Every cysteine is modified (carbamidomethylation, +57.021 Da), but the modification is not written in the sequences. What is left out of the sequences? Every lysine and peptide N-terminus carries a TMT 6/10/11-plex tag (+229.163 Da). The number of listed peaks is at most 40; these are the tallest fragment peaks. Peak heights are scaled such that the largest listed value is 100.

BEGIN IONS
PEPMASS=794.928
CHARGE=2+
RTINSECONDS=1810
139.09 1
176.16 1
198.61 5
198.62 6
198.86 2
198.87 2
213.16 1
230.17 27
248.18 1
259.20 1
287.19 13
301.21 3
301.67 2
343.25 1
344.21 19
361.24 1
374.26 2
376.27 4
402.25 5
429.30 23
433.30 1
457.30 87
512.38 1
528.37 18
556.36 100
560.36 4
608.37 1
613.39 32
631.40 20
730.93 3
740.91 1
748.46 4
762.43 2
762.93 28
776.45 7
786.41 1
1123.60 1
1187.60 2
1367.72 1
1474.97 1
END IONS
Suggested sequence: ATPYFEAM(+15.99)GK
Probability correct: 0.90
Close rivals: -
Cleavages seen: 4 of 9
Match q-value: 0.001
Source protein: NAD(P)-dependent oxidoreductase (E8L03_10040, A0ABX6NF70)
Position in protein: 148-157
Protein's organism: Oceanidesulfovibrio marinus
Precursor neutral mass: 1587.841 Da
Fragment annotation: tag ion = 230.17; b1 = 301.21; a2 = 374.26; y1 = 376.27; b2 = 402.25; y2 = 433.30; precursor-CH4SO^2+ = 762.93; precursor-NH3^2+ = 786.41; y8-CH4SO = 1123.60; y8 = 1187.60

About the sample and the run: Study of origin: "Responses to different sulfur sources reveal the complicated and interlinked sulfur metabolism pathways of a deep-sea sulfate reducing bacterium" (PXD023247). In terms of species, the sample is from Oceanidesulfovibrio marinus. Cleaved with trypsin. Acquisition details: instrument Q Exactive Plus, fragmentation HCD.